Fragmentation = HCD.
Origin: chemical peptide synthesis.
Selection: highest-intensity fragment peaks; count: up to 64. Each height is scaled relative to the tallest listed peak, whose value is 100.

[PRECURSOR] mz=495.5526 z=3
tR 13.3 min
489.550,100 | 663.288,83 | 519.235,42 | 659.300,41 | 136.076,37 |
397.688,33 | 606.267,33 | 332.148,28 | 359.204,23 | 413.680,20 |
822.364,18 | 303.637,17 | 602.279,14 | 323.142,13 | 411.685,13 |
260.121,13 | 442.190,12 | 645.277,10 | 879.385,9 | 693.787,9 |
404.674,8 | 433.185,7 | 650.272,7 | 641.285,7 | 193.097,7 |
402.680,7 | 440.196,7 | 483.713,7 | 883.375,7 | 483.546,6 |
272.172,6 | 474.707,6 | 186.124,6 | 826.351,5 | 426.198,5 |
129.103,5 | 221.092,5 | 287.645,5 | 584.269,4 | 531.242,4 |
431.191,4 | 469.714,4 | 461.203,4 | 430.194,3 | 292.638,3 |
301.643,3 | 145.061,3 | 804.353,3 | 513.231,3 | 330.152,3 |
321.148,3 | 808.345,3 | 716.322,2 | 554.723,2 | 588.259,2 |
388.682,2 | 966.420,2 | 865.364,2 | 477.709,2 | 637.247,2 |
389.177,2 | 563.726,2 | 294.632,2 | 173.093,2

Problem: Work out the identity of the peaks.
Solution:
m/z 136.076: immonium Y
m/z 145.061: internal GS
m/z 173.093: internal TA
m/z 186.124: b2
m/z 193.097: internal GY-CO
m/z 221.092: internal GY
m/z 260.121: y4^2+
m/z 272.172: y2
m/z 292.638: b6-H2O^2+
m/z 294.632: y5-H2O^2+
m/z 301.643: b6^2+
m/z 303.637: y5^2+
m/z 321.148: b7-H2O^2+
m/z 323.142: y6-H2O^2+
m/z 330.152: b7^2+
m/z 332.148: y6^2+
m/z 359.204: y3
m/z 402.680: b8-H2O^2+
m/z 404.674: y7-H2O^2+
m/z 411.685: b8^2+
m/z 413.680: y7^2+
m/z 430.194: b4
m/z 431.191: b9-H2O^2+
m/z 433.185: y8-H2O^2+
m/z 440.196: b9^2+
m/z 442.190: y8^2+
m/z 474.707: b10-H2O^2+
m/z 477.709: y9^2+
m/z 483.713: b10^2+
m/z 489.550: precursor-H2O^3+
m/z 513.231: b5-H2O
m/z 519.235: y4
m/z 531.242: b5
m/z 554.723: b11-H2O^2+
m/z 563.726: b11^2+
m/z 584.269: b6-H2O
m/z 588.259: y5-H2O
m/z 602.279: b6
m/z 606.267: y5
m/z 641.285: b7-H2O
m/z 645.277: y6-H2O
m/z 650.272: y12^2+
m/z 659.300: b7
m/z 663.288: y6
m/z 804.353: b8-H2O
m/z 808.345: y7-H2O
m/z 822.364: b8
m/z 826.351: y7
m/z 865.364: y8-H2O
m/z 879.385: b9
m/z 883.375: y8
m/z 966.420: b10

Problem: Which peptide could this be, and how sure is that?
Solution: {"GKEDTAGYGSC(cam)SPR": "99%"}

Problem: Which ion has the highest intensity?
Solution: At m/z 489.550 the ion is precursor-H2O^3+, which denotes the whole peptide after loss of water.

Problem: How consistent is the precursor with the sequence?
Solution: The calculated value is m/z 495.5527, and the resulting error is -0.1 ppm.

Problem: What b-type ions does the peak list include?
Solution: b2, b4, b5, b6, b7, b8, b9, b10 and b11.

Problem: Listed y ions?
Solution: y2, y3, y4, y5, y6, y7, y8, y9 and y12.